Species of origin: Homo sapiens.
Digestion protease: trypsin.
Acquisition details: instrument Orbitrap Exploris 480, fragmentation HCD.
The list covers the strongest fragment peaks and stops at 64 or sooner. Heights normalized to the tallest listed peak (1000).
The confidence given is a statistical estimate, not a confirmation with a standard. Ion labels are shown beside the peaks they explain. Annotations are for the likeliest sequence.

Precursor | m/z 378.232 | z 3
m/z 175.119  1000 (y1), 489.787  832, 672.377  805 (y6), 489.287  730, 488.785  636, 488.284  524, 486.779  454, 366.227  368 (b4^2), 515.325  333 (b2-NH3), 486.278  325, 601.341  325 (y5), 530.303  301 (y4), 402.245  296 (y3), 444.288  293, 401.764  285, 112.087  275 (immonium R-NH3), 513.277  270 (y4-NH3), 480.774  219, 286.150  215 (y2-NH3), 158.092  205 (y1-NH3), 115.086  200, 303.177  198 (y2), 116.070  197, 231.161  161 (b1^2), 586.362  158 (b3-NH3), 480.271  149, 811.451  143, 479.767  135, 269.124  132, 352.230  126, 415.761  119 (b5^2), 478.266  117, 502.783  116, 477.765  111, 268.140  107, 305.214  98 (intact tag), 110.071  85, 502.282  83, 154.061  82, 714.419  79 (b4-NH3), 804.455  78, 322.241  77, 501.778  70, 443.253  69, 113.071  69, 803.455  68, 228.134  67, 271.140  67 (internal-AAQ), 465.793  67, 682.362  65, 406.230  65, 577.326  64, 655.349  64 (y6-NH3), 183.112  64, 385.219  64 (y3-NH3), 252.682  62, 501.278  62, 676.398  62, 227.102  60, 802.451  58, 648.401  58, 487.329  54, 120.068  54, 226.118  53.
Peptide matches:
  (+304.21)-RAAQVQR 99%
Chemical formula: C41[13C]7H86N16[15N]2O13 | Calculated monoisotopic mass: 1131.6797 Da | Cleavages seen: 6 of 6 | Protein: Caveolae-associated protein 3 (CAVIN3, Q969G5) | Residues: 102-108 | Order taken from the database: none